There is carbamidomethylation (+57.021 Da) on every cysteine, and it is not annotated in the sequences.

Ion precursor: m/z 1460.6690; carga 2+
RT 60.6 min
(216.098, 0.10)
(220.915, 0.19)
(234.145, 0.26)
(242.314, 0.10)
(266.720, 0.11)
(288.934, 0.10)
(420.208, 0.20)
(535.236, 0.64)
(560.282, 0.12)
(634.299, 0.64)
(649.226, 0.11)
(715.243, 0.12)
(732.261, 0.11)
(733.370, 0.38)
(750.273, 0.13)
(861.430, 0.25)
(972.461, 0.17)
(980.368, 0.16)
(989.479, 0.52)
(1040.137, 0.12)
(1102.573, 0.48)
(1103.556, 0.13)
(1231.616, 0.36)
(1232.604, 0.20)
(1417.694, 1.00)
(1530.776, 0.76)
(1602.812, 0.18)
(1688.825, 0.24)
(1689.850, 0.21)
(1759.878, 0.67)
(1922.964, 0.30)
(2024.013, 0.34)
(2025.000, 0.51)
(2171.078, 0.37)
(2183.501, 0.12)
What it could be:
1. NTCDGTTFTYASALWEIQQVVDADSK - 0.99
Modifications: only the fixed ones; Bonds covered: 18 of 25; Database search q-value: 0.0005; Observed mass: 2919.323 Da; Stretches of unproven order: N1-T2, C3-T6, S12-A13, A23-D24, S25-K26
Fragment assignments:
- b(2), 216.098
- y(2), 234.145
- y(4), 420.208
- y(5), 535.236
- y(6), 634.299
- b(6), 649.226
- b(7)-H2O, 732.261
- y(7), 733.370
- b(7), 750.273
- y(8), 861.430
- y(9)-NH3, 972.461
- b(9)-H2O, 980.368
- y(9), 989.479
- y(10), 1102.573
- y(11), 1231.616
- y(12), 1417.694
- y(13), 1530.776
- y(15), 1688.825
- y(16), 1759.878
- y(17), 1922.964
- y(18), 2024.013
- y(18)+i, 2025.000
- y(19), 2171.078

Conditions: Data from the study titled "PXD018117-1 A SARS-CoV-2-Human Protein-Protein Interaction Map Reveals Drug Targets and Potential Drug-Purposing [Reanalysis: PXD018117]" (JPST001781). enzyme=trypsin. Spectra were acquired on Q Exactive Plus.